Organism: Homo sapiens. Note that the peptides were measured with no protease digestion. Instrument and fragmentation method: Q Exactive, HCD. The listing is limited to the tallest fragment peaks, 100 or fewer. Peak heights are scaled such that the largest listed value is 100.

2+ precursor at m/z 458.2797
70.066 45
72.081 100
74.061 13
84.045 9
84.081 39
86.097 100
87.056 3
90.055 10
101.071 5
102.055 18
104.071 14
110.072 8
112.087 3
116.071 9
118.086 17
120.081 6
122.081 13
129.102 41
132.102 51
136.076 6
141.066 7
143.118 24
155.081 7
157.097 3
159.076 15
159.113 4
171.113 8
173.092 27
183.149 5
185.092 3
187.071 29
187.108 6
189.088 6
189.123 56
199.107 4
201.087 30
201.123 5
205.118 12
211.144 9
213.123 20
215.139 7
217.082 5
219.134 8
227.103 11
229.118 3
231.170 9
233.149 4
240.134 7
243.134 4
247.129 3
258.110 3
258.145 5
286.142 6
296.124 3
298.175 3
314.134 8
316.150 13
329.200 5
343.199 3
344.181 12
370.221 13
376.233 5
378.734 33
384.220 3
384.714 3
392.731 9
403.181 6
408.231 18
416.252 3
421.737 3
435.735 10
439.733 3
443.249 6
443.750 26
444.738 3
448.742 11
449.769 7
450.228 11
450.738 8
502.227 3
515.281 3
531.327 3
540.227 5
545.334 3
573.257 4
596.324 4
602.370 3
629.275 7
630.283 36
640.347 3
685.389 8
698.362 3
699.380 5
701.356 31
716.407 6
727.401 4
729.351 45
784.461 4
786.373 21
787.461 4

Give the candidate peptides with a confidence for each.
KEEKGIVL
Estimated probability: 0.90

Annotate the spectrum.
72.081,V immonium
84.045,E-H2O immonium
84.081,K-NH3 immonium
86.097,L/I immonium
102.055,E immonium
132.102,y1
231.170,y2
240.134,b2-H2O
258.145,b2
343.199,b6^2
384.220,b7-NH3^2
392.731,b7^2
449.769,prec-NH3^2
515.281,b4
685.389,b6
784.461,b7
787.461,y7

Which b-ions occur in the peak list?
b2, b4, b6 and b7.

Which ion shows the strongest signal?
What appears at m/z 86.097 is L/I immonium, namely the immonium ion of leucine or isoleucine.

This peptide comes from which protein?
ATP synthase mitochondrial F1 complex assembly factor 1 (ATPAF1, Q5TC12), residues 247 to 254.

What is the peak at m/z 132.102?
At m/z 132.102 the ion is y1, which denotes the last residue (L), charge 1+.